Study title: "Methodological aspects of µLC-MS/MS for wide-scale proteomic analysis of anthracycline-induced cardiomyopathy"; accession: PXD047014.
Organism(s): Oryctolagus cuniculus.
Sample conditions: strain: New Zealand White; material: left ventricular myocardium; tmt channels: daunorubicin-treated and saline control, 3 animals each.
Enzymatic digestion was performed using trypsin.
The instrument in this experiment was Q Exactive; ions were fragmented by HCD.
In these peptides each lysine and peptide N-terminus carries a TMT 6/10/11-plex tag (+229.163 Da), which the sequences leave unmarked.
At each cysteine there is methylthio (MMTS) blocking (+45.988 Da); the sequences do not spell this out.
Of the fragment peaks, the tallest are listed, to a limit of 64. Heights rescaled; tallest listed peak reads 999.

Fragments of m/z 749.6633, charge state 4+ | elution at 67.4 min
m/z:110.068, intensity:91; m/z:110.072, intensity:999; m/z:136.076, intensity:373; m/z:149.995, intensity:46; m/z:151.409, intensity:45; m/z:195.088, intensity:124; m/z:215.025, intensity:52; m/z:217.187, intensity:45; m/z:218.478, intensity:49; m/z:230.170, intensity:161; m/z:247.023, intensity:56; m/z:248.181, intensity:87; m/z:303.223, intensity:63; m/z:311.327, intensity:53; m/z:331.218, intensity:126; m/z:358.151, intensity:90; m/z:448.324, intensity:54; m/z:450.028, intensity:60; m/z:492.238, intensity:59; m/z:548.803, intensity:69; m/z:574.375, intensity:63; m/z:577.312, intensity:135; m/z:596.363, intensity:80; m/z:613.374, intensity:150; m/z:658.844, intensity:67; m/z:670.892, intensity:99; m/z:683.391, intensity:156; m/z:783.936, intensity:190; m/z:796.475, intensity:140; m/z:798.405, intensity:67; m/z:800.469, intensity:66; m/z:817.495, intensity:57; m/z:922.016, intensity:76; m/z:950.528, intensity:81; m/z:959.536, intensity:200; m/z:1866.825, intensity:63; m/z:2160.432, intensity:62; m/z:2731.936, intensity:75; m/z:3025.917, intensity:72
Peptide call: TPPASLYHGYLPEN(deam)GVLRPEPTK - almost certain, 98%
Calculated mass: 2994.6221 Da
Explained intensity: 76%
Cleavages seen: 13 of 22
Species: Oryctolagus cuniculus
Measured neutral mass: 2994.624 Da
Residues whose order the peaks leave open: P2-A4, P12-E13, G15-R18, P19-E20, P21-K23
Labelled peaks: [(574.38, "y3"), (800.47, "y5"), (613.37, "y9++"), (670.89, "y10++"), (783.94, "y12++"), (922.02, "y14++"), (950.53, "y15++"), (331.22, "b1"), (596.36, "b4"), (683.39, "b5"), (796.48, "b6"), (959.54, "b7"), (548.80, "b8++"), (577.31, "b9++"), (658.84, "b10++"), (303.22, "a1"), (195.09, "internal HG"), (358.15, "internal YHG"), (110.07, "immonium H"), (136.08, "immonium Y"), (230.17, "cleaved tag")]